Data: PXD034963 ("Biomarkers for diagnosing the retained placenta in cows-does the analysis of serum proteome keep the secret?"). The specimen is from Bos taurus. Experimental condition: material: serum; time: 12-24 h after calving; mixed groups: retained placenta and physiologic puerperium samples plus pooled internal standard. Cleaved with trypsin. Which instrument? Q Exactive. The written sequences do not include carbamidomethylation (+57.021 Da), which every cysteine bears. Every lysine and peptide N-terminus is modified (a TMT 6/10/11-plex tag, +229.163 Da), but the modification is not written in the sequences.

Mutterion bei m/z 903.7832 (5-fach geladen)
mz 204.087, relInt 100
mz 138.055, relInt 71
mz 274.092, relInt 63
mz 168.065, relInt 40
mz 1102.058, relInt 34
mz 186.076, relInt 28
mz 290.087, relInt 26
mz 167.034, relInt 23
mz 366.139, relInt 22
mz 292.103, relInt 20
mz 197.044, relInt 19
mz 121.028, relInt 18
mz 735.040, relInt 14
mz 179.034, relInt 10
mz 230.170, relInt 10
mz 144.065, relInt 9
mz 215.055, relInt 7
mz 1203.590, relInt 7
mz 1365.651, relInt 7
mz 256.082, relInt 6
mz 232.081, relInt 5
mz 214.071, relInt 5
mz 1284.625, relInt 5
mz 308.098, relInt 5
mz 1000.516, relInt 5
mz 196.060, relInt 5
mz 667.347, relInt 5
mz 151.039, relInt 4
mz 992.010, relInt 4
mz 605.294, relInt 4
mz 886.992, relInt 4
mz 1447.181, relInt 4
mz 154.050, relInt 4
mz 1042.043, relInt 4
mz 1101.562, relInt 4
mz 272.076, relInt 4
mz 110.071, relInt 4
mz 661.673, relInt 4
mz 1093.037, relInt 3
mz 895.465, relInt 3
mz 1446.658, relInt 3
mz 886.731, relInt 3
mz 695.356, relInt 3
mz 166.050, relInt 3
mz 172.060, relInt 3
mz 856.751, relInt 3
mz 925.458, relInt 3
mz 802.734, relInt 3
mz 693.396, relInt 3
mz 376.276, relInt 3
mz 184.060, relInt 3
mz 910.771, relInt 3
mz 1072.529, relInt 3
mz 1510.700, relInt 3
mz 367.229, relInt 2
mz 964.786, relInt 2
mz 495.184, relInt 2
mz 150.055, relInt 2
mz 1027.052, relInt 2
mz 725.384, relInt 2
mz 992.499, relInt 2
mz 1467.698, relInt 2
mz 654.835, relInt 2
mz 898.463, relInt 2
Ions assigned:
110.071: Imm-H
138.055: HexNAc fragment
144.065: HexNAc fragment
168.065: HexNAc-2H2O
186.076: HexNAc-H2O
204.087: HexNAc
230.170: tag ion
366.139: HexHexNAc
367.229: b1+
376.276: y1+
605.294: b8++
654.835: b9++
667.347: Y0+++
725.384: b4+
735.040: Y1+++
802.734: Y2+++
856.751: Y3+++
910.771: Y4+++
925.458: b6+
964.786: Y5+++
1000.516: Y0++
1072.529: b7+
1102.058: Y1++
1203.590: Y2++
1284.625: Y3++
1365.651: Y4++
1446.658: Y5++
1510.700: b11+
Rank 1: HTEQAEFHVSDNK with an N-glycan of about 2515 Da, composition not settled - 90%